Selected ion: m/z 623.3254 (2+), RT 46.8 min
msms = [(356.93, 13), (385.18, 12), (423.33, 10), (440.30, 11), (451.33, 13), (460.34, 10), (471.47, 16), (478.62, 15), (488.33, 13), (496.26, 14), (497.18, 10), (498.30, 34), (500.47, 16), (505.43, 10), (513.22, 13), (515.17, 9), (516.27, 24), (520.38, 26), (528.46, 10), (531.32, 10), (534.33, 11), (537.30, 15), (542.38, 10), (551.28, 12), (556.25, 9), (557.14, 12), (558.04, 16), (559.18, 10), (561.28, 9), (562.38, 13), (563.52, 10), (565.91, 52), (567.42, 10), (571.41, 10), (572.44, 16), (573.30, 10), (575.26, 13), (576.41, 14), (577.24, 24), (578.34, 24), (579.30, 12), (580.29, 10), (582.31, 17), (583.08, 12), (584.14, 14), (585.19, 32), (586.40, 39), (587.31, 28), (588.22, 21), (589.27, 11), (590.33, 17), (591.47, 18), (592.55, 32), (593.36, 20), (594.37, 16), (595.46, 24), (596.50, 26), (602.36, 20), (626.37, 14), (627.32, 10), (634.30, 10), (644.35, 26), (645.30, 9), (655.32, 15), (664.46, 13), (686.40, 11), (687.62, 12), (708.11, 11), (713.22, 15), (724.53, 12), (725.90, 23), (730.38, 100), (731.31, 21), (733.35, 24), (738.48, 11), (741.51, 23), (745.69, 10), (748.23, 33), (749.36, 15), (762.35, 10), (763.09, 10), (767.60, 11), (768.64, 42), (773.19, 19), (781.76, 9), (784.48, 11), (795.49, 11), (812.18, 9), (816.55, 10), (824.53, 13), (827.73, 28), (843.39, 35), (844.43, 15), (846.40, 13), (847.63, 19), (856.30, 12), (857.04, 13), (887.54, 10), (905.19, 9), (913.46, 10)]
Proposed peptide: MGTLLQPMAQR, probability 99%
Mods: none
Elemental formula: C52H92N16O15S2
Precursor error: -0.6 ppm
Backbone bonds with an ion: 3 of 10
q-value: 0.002
From protein: Eukaryotic translation initiation factor 3 subunit h (TCDM_01711, V5BNS6)
Protein positions: 30-40
Species: Trypanosoma cruzi
Neutral mass: 1244.636 Da
Order not shown by the fragments: M1-L4, P7-R11
Fragment ions: 602.36 [y5]; 730.38 [y6]; 843.39 [y7]; 516.27 [b5]; 644.35 [b6]; 385.18 [b4-18]; 498.30 [b5-18]; 626.37 [b6-18]; 645.30 [b6 13C]; 731.31 [y6 13C]; 844.43 [y7 13C]

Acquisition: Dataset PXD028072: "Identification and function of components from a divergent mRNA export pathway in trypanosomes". The material is from Trypanosoma cruzi Dm28c. The proteins were cleaved with trypsin. Data acquired on LTQ Orbitrap XL ETD. Expect fragment mass errors of up to 0.5 m/z.